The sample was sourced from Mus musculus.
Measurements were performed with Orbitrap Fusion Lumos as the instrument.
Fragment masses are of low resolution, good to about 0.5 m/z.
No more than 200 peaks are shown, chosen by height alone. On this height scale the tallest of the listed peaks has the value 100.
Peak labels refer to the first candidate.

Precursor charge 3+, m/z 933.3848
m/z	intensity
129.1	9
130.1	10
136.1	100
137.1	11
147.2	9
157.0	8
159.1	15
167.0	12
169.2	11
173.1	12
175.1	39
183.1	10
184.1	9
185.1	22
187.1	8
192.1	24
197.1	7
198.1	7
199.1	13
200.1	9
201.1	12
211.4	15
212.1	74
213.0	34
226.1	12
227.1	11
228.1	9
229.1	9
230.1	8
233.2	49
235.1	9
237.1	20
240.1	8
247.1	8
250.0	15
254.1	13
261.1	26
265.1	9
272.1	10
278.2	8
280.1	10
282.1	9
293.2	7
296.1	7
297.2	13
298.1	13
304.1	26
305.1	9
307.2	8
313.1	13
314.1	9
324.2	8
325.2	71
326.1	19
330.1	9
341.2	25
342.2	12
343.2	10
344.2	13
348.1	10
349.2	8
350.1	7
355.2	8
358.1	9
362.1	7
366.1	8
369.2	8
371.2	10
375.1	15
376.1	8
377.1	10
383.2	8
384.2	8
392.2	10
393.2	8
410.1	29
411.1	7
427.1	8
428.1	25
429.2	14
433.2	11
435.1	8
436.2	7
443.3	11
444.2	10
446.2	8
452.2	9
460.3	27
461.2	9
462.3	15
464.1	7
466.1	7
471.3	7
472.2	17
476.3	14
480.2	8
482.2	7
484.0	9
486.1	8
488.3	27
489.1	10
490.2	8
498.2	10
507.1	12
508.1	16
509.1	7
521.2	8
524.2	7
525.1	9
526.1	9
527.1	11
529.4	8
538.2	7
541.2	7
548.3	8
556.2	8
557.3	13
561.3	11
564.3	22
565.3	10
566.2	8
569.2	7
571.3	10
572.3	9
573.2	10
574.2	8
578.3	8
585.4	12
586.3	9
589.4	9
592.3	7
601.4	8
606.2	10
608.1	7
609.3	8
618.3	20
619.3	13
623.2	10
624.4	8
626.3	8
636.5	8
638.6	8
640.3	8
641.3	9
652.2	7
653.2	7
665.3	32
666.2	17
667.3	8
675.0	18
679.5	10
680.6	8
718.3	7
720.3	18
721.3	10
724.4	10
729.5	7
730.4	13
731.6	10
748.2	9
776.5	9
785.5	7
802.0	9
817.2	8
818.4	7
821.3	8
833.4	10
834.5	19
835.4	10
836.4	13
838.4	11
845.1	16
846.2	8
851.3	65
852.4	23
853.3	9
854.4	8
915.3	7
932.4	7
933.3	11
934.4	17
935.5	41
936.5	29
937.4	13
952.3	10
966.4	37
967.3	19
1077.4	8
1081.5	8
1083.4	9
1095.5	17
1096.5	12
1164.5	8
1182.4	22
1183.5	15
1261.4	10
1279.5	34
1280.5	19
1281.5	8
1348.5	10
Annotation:
| m/z | ion |
|---|---|
| 175.1 | y(1) +R |
| 304.1 | y(2) +E |
| 433.2 | y(3) +E |
| 564.3 | y(4) +M |
| 665.3 | y(5) +T |
| 851.3 | y(6) +W |
| 966.4 | y(7) +D |
| 1095.5 | y(8) +E |
| 1182.4 | y(9) +S |
| 1279.5 | y(10) +P |
| 935.5 | y(15)^2 |
| 1077.4 | y(8)-H2O |
| 1164.5 | y(9)-H2O |
| 247.1 | b(2)-H3PO4 |
| 344.2 | b(3)-H3PO4 |
| 718.3 | b(6)-H3PO4 |
| 136.1 | imm Y |
| 159.1 | imm W |
| 565.3 | y(4) iso1 |
| 666.2 | y(5) iso1 |
| 967.3 | y(7) iso1 |
| 1096.5 | y(8) iso1 |
| 1280.5 | y(10) iso1 |
Sequence: YT[+79.9663]PYPNLYPDQSPSEDWTMEER (75%) / YTPYPNLYPDQS[+79.9663]PSEDWTMEER (20%)
These differ only in where the modification sits.
From protein: H(+)/Cl(-) exchange transporter 6 (Clcn6, O35454)
Observed mass: 2797.133 Da